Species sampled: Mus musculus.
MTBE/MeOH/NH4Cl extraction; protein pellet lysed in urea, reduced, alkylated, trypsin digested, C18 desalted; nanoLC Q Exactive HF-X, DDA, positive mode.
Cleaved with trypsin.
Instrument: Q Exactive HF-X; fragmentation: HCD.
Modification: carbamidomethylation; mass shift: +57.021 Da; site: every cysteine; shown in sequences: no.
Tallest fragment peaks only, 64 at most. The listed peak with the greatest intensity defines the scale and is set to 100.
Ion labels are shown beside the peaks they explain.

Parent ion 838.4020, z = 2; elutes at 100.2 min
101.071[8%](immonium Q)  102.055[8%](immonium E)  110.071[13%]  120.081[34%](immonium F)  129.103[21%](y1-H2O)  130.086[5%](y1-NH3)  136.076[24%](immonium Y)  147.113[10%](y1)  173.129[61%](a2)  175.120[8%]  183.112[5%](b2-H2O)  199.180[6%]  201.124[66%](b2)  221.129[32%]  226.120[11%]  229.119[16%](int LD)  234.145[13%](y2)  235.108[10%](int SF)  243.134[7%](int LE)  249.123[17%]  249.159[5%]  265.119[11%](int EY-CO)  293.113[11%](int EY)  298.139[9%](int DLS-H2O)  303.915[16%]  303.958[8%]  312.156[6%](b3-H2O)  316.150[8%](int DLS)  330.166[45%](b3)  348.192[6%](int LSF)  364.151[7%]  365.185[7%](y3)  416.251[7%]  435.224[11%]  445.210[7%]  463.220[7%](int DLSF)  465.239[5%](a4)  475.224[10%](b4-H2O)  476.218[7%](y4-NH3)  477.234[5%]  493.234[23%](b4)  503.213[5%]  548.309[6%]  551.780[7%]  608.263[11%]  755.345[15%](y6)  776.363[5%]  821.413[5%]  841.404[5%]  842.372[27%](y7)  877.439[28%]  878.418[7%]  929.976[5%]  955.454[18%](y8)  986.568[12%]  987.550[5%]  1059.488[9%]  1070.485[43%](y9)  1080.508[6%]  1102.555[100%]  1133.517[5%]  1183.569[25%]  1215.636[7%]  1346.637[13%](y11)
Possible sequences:
1) SLEYLDLSFN[Deamidated]QMSK (prob. 0.85)
2) SLEYLDLSFNQ[Deamidated]MSK (prob. 0.15)
The doubt is over which residue is modified.
Modifications: deamidation on N10
Molecular formula: C74H114N16O26S
Calculated mass: 1674.7811 Da
Matched intensity: 58%
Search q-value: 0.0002
Species: Mus musculus
Order not fixed by the main ion series: S1-L2, F9-Q11